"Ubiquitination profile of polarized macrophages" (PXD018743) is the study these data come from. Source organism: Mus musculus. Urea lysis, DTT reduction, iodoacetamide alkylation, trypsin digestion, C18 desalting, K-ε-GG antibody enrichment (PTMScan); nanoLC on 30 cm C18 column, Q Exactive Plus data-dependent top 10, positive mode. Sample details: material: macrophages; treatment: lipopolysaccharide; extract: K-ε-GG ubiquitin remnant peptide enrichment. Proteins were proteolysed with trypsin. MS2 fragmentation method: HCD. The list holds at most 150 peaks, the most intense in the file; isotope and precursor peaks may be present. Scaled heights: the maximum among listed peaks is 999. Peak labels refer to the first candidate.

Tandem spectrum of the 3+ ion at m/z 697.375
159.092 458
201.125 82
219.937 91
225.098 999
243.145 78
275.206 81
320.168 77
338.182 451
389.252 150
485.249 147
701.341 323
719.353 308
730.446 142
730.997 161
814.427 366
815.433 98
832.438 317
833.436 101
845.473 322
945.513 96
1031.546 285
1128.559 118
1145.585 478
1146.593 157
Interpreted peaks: 225.10 b2, 1145.59 y9, 159.09 immonium W, 338.18 b3, 814.43 b7-H2O, 701.34 b6-H2O, 845.47 y7, 832.44 b7, 719.35 b6, 1031.55 y8, 1146.59 y9 M+1, 389.25 y3, 485.25 b4, 730.45 y6, 1128.56 y9-NH3, 833.44 b7 M+1, 815.43 b7-H2O M+1, 945.51 b8, 201.13 int. SL, 275.21 y2, 243.15 int. NK, 320.17 b3-H2O
Proposed sequence: SHIFFSLINWDDLINKK
Match confidence: 0.99
Other candidates: none
Modified residues: none; Formula: C99H148N24O26; Intensity explained: 96%; From protein: Serine/threonine-protein kinase Sgk1 (Sgk1, Q9WVC6); Location: 351-367; Neutral mass: 2089.103 Da